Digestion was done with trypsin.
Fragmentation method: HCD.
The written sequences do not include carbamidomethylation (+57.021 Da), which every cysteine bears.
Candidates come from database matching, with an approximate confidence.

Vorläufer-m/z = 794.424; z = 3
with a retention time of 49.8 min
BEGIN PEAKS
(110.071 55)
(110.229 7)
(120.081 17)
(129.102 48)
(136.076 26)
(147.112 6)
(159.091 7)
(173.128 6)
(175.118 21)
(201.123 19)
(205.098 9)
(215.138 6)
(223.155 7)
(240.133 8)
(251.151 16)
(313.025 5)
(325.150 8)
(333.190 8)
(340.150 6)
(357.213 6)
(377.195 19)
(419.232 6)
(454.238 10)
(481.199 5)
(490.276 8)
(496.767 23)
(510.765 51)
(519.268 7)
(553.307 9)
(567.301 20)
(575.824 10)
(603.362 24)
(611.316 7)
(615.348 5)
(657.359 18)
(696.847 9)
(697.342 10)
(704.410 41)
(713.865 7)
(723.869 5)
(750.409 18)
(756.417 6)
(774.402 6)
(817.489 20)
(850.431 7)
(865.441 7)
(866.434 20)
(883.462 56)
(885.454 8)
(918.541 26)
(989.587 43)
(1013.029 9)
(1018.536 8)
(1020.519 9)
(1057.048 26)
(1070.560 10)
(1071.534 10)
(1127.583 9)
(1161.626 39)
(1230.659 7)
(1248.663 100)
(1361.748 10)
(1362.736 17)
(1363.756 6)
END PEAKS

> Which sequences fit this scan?
KLDNGNLQHLSGN[Deamidated]ATLTLIAMR 99%

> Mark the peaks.
110.071: imm(H)
173.128: int(LS-CO)
175.118: y1
201.123: int(LS)
215.138: int(TL)
223.155: int(HL-CO)
251.151: int(HL)
357.213: b3
377.195: y3
490.276: y4
510.765: b9(2+)
567.301: b10(2+)
603.362: y5
696.847: b13(2+)
697.342: b13(2+)+i
704.410: y6
817.489: y7
865.441: b8-H2O
866.434: b8-NH3
883.462: b8
918.541: y8
989.587: y9
1013.029: y19(2+)
1020.519: b9
1161.626: y11
1230.659: y12-H2O
1248.663: y12
1361.748: y13

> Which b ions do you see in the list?
b3, b8, b9, b10 and b13.

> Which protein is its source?
Vascular cell adhesion protein 1 (VCAM1, P19320), residues 261 to 282.